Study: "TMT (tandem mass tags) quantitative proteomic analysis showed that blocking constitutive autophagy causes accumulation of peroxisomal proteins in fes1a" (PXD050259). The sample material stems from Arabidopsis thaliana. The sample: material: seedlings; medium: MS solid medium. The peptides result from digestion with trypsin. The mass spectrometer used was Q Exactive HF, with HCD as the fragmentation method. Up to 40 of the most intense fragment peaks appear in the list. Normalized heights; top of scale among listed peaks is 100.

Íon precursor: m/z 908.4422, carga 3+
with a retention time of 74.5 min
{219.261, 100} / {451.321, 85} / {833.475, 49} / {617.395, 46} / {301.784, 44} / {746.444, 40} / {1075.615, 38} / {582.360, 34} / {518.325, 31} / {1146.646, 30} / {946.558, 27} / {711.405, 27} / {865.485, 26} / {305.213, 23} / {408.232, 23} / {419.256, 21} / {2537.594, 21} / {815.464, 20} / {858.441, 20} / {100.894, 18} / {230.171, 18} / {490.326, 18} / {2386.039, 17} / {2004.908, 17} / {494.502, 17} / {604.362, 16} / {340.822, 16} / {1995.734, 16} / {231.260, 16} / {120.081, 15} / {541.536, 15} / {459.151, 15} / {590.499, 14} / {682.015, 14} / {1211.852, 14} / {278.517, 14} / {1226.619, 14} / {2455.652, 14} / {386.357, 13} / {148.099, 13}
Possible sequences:
1. (tmtpro)-NVVESLEAM(ox)NEEEAM(ox)EMK(tmtpro) 0.99
Modifications: a TMTpro tag on the N-terminus, oxidation on M9, oxidation on M15 and a TMTpro tag on K18
Chemical formula: C100[13C]14H189N23[15N]4O42S3
Theoretical neutral mass: 2722.2997 Da
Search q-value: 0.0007
Neutral mass: 2722.305 Da
Stretches of unproven order: M9-A14
Peak assignments: [(305.213, "whole tag"), (419.256, "b1"), (451.321, "y1"), (490.326, "a2"), (518.325, "b2"), (582.360, "y2"), (617.395, "b3"), (711.405, "y3"), (746.444, "b4"), (815.464, "b5-H2O"), (833.475, "b5"), (858.441, "y4"), (865.485, "y5-CH4SO"), (946.558, "b6"), (1075.615, "b7"), (1146.646, "b8")]